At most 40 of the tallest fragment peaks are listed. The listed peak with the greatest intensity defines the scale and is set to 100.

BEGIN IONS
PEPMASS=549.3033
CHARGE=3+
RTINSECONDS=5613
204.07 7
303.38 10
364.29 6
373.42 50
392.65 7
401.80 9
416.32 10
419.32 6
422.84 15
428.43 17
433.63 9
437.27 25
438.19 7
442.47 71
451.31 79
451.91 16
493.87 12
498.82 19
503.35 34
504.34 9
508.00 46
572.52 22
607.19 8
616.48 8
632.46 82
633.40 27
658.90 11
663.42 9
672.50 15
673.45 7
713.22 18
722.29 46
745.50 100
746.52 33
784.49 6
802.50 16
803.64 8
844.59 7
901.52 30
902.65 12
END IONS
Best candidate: LRC[Carbamidomethyl]LDGSVIESLVGK - very high, 99%
Formula: C70H124N20O23S
Calculated monoisotopic mass: 1644.8869 Da
Precursor error: +0.7 ppm
Backbone bonds with an ion: 7 of 14
Neutral mass: 1644.888 Da
Fragment annotation: y2 = 204.07; y3 = 303.38; y4 = 416.32; y5 = 503.35; y6 = 632.46; y7 = 745.50; y7^2+ = 373.42; y8 = 844.59; y8^2+ = 422.84; b7 = 802.50; b7^2+ = 401.80; b8 = 901.52; b8^2+ = 451.31; b9^2+ = 508.00; b10^2+ = 572.52; b12^2+ = 672.50; b13^2+ = 722.29; y7-H2O^2+ = 364.29; b7-H2O = 784.49; b7-H2O^2+ = 392.65; b8-H2O^2+ = 442.47; b9-H2O^2+ = 498.82; b12-H2O^2+ = 663.42; y5 isotope = 504.34; y6 isotope = 633.40; y7 isotope = 746.52; b7 isotope = 803.64; b8 isotope = 902.65

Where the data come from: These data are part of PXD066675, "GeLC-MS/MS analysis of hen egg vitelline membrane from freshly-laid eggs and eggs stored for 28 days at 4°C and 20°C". In terms of species, the sample is from Gallus gallus. Experimental condition: strain: Lohmann Tradition laying hens; material: egg vitelline membrane; time: 28 days storage; treatment: storage at 4 °C. Proteins were subjected to digestion with trypsin. These spectra were measured on LTQ Orbitrap Velos. The fragment scans are low resolution (about ±0.5 m/z).